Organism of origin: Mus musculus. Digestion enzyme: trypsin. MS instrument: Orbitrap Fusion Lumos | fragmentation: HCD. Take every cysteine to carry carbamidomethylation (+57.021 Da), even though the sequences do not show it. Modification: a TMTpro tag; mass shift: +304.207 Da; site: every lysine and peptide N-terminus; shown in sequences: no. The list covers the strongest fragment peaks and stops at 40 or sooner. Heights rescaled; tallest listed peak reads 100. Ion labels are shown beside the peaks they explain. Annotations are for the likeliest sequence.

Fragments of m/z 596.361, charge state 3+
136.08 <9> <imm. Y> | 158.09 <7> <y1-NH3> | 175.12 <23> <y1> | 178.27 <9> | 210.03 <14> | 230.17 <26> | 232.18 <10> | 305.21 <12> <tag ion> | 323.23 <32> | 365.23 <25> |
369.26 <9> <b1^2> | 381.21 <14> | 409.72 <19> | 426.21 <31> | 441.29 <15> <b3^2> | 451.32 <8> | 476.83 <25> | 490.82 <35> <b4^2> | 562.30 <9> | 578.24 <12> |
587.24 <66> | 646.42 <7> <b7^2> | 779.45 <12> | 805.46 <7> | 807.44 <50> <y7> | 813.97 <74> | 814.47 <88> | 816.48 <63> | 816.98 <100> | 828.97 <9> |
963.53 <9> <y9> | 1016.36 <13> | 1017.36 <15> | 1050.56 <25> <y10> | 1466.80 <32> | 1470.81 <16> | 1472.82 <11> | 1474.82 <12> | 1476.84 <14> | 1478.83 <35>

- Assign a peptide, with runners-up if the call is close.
  * KSGVPLTTGYR, almost certain

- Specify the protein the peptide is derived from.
  Titin (Ttn, A2ASS6), residues 1119 to 1129.

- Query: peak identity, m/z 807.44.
  The ion y7 accounts for m/z 807.44: the last 7 residues (PLTTGYR), charge 1+.